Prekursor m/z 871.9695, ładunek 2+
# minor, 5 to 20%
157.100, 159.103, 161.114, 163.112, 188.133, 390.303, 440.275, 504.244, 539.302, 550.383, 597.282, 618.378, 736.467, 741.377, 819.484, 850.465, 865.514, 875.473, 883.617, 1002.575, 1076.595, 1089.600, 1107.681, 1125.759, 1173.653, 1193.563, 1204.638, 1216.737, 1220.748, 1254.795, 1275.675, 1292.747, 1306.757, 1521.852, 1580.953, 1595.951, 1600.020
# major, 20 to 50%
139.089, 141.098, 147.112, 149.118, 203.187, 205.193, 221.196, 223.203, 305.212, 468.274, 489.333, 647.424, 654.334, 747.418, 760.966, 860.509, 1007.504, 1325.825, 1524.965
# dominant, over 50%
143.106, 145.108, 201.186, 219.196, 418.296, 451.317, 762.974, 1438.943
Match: [+304.2054]-YADSHEWVK[+304.2054] - 99%
Modifications: an iTRAQ 8-plex tag on the N-terminus and an iTRAQ 8-plex tag on K9 | Error: -0.3 ppm | Share of listed intensity explained: 22% | Order not fixed by the main ion series: none
Explained peaks:
ion	m/z
y1 +K[+304.2054]	451.32
y2 +V	550.38
y3 +W	736.47
y4 +E	865.51
y5 +H	1002.58
y6 +S	1089.60
y7 +D	1204.64
y8 +A	1275.68
b1 +[+304.2054]-Y	468.27
b3 +AD	654.33
b4 +S	741.38
b6²⁺ +HE	504.24
b7 +W	1193.56
b7²⁺	597.28
a1	440.28
intact tag	305.21

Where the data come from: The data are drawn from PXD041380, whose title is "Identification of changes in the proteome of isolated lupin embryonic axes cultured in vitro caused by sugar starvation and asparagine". The study's record names Lupinus albus and Lupinus mutabilis. Sample details: material: embryonic axes; time: 96 h in vitro culture; medium: Heller medium. Protein cleavage by trypsin. Tandem mass spectra were obtained on Q Exactive.